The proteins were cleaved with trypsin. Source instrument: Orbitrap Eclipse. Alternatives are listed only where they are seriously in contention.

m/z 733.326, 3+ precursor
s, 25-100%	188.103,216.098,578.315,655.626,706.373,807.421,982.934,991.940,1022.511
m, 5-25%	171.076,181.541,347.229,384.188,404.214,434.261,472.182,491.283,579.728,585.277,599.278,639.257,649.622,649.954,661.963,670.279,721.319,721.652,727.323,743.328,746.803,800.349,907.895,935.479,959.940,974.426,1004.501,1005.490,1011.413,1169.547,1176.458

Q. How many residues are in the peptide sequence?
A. A total of 23 residues.

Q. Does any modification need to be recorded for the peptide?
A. Yes, as follows: oxidation on M13.

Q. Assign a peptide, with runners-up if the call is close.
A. NTPASGANGDGSM[+15.9949]SQTQSGSTVK - 0.99

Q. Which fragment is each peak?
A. a2 = 188.103; b2 = 216.098; y3 = 347.229; b4 = 384.188; y8^2 = 404.214; y4 = 434.261; y5 = 491.283; y6 = 578.315; y11^2 = 585.277; b7 = 599.278; y7 = 706.373; prec-H2O^3 = 727.323; y15^2 = 743.328; y16^2 = 800.349; y8 = 807.421; y19^2 = 907.895; y9 = 935.479; y21-CH4SO^2 = 959.940; y21-H2O^2 = 982.934; y21^2 = 991.940; y10-H2O = 1004.501; y10-NH3 = 1005.490; b12-H2O = 1011.413; y10 = 1022.511; y11 = 1169.547; b13 = 1176.458